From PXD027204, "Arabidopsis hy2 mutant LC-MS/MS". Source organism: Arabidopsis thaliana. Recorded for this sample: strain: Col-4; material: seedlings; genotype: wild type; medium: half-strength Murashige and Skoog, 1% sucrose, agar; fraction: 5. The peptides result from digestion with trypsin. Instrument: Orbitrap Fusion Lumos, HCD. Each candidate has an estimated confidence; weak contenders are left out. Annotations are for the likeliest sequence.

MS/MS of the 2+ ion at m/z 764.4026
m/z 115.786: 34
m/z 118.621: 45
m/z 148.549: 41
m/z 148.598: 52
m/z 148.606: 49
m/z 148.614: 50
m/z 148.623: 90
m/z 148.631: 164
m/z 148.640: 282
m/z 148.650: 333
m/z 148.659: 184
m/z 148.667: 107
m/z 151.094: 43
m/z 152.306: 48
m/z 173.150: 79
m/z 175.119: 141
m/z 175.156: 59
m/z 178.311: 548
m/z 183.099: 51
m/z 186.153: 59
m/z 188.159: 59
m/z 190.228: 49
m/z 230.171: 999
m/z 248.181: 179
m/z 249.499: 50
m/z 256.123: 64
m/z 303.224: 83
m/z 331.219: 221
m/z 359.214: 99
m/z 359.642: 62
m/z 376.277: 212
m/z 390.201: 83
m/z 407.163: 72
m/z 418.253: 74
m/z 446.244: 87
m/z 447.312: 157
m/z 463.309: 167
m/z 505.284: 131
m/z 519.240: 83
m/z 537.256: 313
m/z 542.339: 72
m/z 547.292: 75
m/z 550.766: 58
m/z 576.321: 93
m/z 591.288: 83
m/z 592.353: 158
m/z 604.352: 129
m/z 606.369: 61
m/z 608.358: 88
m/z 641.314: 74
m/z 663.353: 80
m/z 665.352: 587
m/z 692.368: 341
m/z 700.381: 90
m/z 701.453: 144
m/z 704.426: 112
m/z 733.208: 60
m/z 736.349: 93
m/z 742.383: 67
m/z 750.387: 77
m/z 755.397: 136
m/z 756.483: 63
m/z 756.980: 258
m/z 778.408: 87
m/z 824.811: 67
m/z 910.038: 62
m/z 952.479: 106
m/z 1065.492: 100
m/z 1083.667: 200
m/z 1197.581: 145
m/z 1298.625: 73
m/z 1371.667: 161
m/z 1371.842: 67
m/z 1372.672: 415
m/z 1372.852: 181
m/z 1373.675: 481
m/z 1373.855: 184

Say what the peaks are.
230.17: whole tag, 303.22: a1, 331.22: b1, 376.28: y1, 418.25: b2, 463.31: y2, 505.28: b3, 576.32: b4, 592.35: y3, 663.35: b5, 750.39: b6, 755.40: precursor-H2O(2+), 952.48: y7, 1065.49: b9, 1197.58: y10

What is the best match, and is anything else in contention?
[+229.1629]-TSSASSGEESK[+229.1629] (secure, 99%)

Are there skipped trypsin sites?
No missed cleavages.